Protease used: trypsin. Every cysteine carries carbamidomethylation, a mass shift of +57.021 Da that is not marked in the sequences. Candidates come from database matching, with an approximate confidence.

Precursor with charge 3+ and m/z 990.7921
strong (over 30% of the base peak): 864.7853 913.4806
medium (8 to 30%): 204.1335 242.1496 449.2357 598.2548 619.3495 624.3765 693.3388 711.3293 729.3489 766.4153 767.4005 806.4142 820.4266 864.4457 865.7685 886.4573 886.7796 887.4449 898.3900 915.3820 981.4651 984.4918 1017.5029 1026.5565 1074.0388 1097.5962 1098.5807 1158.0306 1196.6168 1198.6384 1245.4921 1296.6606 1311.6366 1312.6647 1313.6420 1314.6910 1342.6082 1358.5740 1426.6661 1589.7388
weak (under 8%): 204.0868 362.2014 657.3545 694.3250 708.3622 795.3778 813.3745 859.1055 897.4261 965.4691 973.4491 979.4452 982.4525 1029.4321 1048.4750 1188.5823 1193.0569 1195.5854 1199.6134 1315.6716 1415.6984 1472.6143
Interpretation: GIASMHCSANTDLNGENTAIFFGLSGTGK
Conf.: 0.55
Runners-up: GIAAM[Oxidation]HCSANTDLNGENTAIFFGLSGTGK (confidence 0.35)
Precursor neutral mass: 2969.354 Da
Interpreted peaks (first sequence): 204.1335 -> y2; 362.2014 -> y4; 449.2357 -> y5; 619.3495 -> y7; 766.4153 -> y8; 913.4806 -> y9; 1026.5565 -> y10; 1097.5962 -> y11; 1198.6384 -> y12; 1312.6647 -> y13; 242.1496 -> b3; 915.3820 -> b9; 1029.4321 -> b10; 1245.4921 -> b12; 1358.5740 -> b13; 1472.6143 -> b14